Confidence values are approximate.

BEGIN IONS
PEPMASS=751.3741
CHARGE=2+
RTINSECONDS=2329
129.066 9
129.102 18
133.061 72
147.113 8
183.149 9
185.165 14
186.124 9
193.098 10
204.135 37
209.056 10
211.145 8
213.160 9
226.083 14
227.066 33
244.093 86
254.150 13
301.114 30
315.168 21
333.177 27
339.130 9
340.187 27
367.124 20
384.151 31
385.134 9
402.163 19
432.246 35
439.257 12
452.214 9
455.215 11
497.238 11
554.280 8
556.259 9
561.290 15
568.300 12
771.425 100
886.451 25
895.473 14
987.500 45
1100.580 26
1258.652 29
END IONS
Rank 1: DQGTLTDPLEVEGK, probability 99%
Modifications: none | Precursor error: +1.9 ppm | Backbone bonds with an ion: 11 of 13 | Observed mass: 1500.734 Da
Fragment annotation: 147.113: y1; 204.135: y2; 333.177: y3; 432.246: y4; 561.290: y5; 771.425: y7; 886.451: y8; 987.500: y9; 1100.580: y10; 1258.652: y12; 244.093: b2; 301.114: b3; 402.163: b4; 129.102: y1-H2O; 186.124: y2-H2O; 315.168: y3-H2O; 226.083: b2-H2O; 227.066: b2-NH3; 384.151: b4-H2O; 385.134: b4-NH3; 497.238: b5-H2O; 183.149: PL-CO internal; 211.145: PL internal; 340.187: PLE internal; 439.257: PLEV internal; 455.215: DPLE internal; 568.300: PLEVE internal

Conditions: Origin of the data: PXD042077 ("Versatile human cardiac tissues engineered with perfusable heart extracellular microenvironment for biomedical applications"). In terms of species, the sample is from Sus scrofa domesticus. Sample details: material: decellularized heart extracellular matrix hydrogel. Digestion of the proteins employed trypsin. The peptide ions were fragmented by HCD; the mass spectrometer was Q Exactive HF.